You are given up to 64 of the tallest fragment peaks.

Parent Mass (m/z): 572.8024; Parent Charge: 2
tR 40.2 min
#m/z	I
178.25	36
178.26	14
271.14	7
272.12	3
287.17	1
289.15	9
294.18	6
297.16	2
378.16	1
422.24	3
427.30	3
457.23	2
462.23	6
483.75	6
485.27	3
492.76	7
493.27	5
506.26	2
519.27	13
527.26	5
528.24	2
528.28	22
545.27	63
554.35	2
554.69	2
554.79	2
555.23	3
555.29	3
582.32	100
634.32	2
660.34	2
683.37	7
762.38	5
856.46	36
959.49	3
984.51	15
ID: GKEFTPPVQAA
Confidence: firm
Lower-ranked matches: none
Modifications: none
Elemental formula: C52H81N13O16
Calculated monoisotopic mass: 1143.5924 Da
Precursor mass error: -1.9 ppm
Backbone bonds with an ion: 7 of 10
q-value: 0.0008
Taxon: Homo sapiens
Stretches of unproven order: G1-K2, E3-F4, P7-V8
Peak identities: 289.15 = y3 | 485.27 = y5 | 582.32 = y6 | 683.37 = y7 | 959.49 = y9 | 462.23 = b4 | 660.34 = b6 | 856.46 = b8 | 984.51 = b9 | 492.76 = b9++ | 528.28 = b10++ | 271.14 = y3-H2O | 272.12 = y3-NH3 | 297.16 = b3-H2O | 545.27 = b5-H2O | 483.75 = b9-H2O++ | 519.27 = b10-H2O++ | 287.17 = a3 | 294.18 = int(PPV) | 378.16 = int(EFT) | 422.24 = int(PPVQ) | 493.27 = int(PPVQA) | 506.26 = int(KEFT)

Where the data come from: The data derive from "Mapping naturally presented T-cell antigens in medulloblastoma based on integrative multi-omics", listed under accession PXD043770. The sample material stems from Homo sapiens. Sample conditions: material: brain tumor tissue; clinical group: medulloblastoma; extract: HLA class I immunoprecipitation (W6/32). Digestion: none; peptides measured without protease treatment. How were the spectra acquired? On Orbitrap Fusion Lumos, using CID.